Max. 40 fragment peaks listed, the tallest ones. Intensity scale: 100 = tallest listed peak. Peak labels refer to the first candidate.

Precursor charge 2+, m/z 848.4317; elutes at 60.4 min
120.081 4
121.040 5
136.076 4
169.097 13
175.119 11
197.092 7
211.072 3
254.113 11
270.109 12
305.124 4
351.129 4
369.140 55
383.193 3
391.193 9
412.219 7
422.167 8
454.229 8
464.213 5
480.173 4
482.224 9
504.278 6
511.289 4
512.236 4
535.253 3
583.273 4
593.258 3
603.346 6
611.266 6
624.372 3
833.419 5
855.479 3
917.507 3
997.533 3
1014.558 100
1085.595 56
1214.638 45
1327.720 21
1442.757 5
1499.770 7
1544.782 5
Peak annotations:
ion	m/z
y1	175.119
y3	391.193
y4	504.278
y5	603.346
y8	917.507
y9	1014.558
y10	1085.595
y11	1214.638
y12	1327.720
y13	1442.757
y14	1499.770
b2	197.092
b3	254.113
b4	369.140
b5	482.224
b6	611.266
y9-NH3	997.533
b4-H2O	351.129
b5-H2O	464.213
b6-H2O	593.258
a2	169.097
a5	454.229
a6	583.273
int(PGD)	270.109
int(PGDL)	383.193
int(PSNL)	412.219
int(PSNLV)	511.289
int(PGDLE)	512.236
int(PSNLVI)	624.372
What it could be:
#1 [+42.0106]-GPGDLEAPSNLVISER, probability 99%
Modified residues: acetylation on the N-terminus | Molecular formula: C72H118N20O27 | Calculated mass: 1694.8475 Da | Intensity explained: 90% | From protein: Collagen alpha-1(XII) chain (COL12A1, Q99715)

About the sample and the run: Organism(s): Homo sapiens. Recorded for this sample: clinical group: histologically normal; time: adult; material: testis; extract: SDS-PAGE gel protein fractionation; method: gel fractionation, LTQ Orbitrap Elite; fraction: 05. Digestion enzyme: trypsin. Ion dissociation was performed by HCD.